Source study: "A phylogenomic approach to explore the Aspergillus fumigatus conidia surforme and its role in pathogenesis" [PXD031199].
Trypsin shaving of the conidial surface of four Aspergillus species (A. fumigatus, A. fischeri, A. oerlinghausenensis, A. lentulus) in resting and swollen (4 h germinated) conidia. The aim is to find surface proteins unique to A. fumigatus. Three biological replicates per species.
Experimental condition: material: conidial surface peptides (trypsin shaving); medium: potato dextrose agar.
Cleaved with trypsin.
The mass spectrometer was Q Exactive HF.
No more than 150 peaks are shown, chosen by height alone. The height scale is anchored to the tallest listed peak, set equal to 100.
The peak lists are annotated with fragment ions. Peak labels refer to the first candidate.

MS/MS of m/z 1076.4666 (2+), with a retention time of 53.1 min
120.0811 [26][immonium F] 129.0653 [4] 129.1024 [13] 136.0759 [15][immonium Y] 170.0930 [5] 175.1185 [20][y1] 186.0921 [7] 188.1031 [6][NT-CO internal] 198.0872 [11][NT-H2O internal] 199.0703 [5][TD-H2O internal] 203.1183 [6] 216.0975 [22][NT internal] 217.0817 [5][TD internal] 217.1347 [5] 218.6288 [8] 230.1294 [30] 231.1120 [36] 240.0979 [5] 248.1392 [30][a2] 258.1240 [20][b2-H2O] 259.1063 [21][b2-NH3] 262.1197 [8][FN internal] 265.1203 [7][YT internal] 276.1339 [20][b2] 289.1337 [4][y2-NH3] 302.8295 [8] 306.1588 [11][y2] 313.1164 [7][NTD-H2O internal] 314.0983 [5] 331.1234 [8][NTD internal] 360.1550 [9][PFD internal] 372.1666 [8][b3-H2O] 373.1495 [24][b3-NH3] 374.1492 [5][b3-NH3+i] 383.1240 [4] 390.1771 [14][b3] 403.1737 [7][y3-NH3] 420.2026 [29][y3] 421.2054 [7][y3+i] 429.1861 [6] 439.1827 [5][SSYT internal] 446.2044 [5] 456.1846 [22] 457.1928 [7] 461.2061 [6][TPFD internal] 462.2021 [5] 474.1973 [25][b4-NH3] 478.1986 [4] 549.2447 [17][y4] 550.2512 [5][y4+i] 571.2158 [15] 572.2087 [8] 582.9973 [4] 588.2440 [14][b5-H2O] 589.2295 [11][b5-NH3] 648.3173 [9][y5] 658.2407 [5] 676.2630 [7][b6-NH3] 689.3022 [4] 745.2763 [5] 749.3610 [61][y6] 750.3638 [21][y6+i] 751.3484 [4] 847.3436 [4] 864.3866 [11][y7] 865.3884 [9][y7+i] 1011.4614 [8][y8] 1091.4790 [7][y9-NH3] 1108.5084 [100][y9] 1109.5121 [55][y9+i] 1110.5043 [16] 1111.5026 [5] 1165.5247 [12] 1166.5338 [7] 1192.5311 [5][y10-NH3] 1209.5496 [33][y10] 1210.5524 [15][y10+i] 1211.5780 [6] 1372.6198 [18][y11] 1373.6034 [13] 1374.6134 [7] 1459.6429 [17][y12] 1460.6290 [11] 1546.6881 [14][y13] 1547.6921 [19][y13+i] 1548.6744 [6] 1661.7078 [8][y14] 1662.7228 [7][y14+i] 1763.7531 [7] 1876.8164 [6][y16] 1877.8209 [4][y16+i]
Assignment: QFNTDSSYTPFDTVENMR 0.99
Monoisotopic mass: 2150.9215 Da
Precursor error: -1.3 ppm
Explained intensity: 73%
Cleavages seen: 16 of 17
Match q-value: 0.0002
Observed mass: 2150.919 Da